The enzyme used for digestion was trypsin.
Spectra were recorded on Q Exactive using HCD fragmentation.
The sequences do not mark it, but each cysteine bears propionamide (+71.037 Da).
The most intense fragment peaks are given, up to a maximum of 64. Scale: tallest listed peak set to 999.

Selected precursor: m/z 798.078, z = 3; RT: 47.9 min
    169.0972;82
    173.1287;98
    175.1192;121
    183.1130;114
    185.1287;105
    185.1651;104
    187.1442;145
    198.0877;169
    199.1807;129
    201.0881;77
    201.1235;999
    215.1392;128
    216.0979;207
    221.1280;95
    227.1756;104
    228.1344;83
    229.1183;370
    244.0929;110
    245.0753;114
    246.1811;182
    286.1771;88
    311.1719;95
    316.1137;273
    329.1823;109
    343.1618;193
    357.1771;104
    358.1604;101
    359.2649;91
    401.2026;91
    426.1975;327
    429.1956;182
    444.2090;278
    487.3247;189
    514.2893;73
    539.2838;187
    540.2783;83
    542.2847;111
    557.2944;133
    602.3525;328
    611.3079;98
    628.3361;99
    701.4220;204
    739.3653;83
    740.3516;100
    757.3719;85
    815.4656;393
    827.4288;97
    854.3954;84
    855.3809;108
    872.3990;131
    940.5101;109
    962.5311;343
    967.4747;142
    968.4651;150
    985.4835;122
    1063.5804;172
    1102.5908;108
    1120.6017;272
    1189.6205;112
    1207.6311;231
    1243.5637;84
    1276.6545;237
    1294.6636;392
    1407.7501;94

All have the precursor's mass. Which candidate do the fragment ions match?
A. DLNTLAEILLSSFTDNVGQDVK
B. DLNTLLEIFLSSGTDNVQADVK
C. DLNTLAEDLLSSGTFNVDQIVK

Chosen: C (DLNTLAEDLLSSGTFNVDQIVK). The number of matched b and y ions is 7 for A, 5 for B and 20 for C.

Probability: 99%
Annotation:
a2	201.1235
y7	815.4656
y12	1294.6636
b2	229.1183
y8	962.5311
y5	602.3525
b4-H2O	426.1975
b4	444.2090
int. AED	316.1137
y10	1120.6017
y12-H2O	1276.6545
y11	1207.6311
int. NT	216.0979
y6	701.4220
b3	343.1618
y4	487.3247
b5-H2O	539.2838
y2	246.1811
int. LAED	429.1956
y9	1063.5804
int. NT-H2O	198.0877
b9-NH3	968.4651
int. TL-CO	187.1442
b9-H2O	967.4747
b5	557.2944
b8	872.3990
int. LL-CO	199.1807
int. TL	215.1392
b9	985.4835
int. ED	245.0753
y11-H2O	1189.6205
int. DQ	244.0929
int. LNT	329.1823
y10-H2O	1102.5908
b8-NH3	855.3809
int. LA	185.1287
int. DQI	357.1771
int. LL	227.1756
int. EDL	358.1604
b7-NH3	740.3516
b6	628.3361
b6-NH3	611.3079
int. LNT-H2O	311.1719
y13	1407.7501
y3	359.2649
int. TLA	286.1771
b7	757.3719
b8-H2O	854.3954
b7-H2O	739.3653
int. LN	228.1344
int. AE	201.0881